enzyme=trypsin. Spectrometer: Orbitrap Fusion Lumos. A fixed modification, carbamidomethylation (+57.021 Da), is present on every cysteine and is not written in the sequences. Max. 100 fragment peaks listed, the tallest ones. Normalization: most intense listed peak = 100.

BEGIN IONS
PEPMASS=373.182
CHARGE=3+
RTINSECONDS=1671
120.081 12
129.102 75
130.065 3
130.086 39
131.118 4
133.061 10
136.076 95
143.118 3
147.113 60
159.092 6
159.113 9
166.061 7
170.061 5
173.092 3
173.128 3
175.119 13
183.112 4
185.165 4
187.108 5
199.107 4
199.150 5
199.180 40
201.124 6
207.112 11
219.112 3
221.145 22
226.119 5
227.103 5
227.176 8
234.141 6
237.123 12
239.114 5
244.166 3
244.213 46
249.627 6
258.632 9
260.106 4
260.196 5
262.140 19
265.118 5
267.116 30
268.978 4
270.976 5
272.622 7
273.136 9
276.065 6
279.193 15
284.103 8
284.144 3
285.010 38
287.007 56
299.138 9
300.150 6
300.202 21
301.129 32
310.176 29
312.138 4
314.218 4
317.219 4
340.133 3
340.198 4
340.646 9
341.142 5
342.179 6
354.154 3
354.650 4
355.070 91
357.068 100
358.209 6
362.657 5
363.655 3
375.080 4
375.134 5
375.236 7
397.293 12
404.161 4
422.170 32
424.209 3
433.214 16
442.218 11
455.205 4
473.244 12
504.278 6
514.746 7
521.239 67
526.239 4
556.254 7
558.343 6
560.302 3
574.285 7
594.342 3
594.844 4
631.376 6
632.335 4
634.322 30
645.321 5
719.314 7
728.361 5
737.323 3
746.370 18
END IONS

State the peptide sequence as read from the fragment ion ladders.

The precursor ion at m/z 373.182 carries charge 3+, so its neutral mass is 1116.524 Da.

The y series goes from the C-terminus, and its starting value is water plus a proton (19.018):
y1 147.113: +128.095 = K
y2 310.176: +163.063 = Y
y3 473.244: +163.068 = Y
y4 574.285: +101.041 = T
y5 645.321: +71.036 = A
y6 746.370: +101.049 = T
Going from the last y ion to the whole peptide (MH+): 371.16 = a gap of unknown composition

These singly charged ions give only part of the sequence: (371.16 Da)TATYYK.

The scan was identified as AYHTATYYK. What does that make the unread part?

371.16: AYH, 371.159 by calculation
Peptide mass: 1116.524 Da (calculated).

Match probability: 99%
Assigned peaks:
* 129.102 = y1-H2O
* 130.086 = y1-NH3
* 136.076 = Y immonium
* 147.113 = y1
* 207.112 = a2
* 237.123 = y3++
* 310.176 = y2
* 354.154 = b3-H2O
* 433.214 = y7-H2O++
* 442.218 = y7++
* 455.205 = b4-H2O
* 473.244 = y3
* 514.746 = y8-H2O++
* 526.239 = b5-H2O
* 574.285 = y4
* 645.321 = y5
* 728.361 = y6-H2O
* 746.370 = y6